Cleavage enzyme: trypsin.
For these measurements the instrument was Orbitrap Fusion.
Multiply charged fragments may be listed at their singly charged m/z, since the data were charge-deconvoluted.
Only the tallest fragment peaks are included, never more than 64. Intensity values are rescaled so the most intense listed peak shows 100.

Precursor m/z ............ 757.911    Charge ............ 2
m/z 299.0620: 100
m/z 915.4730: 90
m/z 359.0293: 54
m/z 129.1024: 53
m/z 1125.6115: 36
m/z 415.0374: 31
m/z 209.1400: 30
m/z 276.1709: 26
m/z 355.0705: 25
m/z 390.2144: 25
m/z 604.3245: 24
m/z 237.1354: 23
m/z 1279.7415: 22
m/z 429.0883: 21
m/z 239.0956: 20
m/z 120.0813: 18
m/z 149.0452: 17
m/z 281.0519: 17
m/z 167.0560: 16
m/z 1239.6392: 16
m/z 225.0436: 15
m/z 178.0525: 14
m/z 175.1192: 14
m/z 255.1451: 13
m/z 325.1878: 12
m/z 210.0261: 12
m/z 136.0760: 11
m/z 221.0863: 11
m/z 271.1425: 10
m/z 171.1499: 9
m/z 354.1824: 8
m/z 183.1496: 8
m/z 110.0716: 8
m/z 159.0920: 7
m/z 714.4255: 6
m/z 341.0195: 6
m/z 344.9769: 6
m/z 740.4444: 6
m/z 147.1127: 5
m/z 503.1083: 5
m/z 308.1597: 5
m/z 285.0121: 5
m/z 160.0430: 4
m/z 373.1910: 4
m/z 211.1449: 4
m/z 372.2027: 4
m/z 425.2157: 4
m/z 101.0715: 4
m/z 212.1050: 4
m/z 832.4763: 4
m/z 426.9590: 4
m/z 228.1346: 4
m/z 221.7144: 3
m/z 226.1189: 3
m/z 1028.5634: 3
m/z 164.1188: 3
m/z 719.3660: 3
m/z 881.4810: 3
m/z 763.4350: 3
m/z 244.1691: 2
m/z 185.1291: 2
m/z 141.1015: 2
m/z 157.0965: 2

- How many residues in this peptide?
  It contains 13 residues.

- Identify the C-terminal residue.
  Arginine, i.e. R.

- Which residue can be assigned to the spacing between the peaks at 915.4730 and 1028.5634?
  The gap amounts to 113.0904; the matching residue is leucine or isoleucine (L/I) at residue mass 113.0841.

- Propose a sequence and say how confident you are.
  FKNPIPVDGIC(+57.02)VR
Chance of being right: 99%

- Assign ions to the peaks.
  175.1192 y1 +R; 604.3245 y5; 915.4730 y8 +PVD; 1028.5634 y9 +I; 1125.6115 y10 +P; 276.1709 b2 +FK; 390.2144 b3 +N; 372.2027 b3-H2O; 373.1910 b3-NH3; 325.1878 internal NPI; 120.0813 imm. F

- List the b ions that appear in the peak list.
  b2 and b3.

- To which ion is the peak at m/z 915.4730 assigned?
  Peak m/z 915.4730 -> y8: the last 8 residues (PVDGICVR), charge 1+.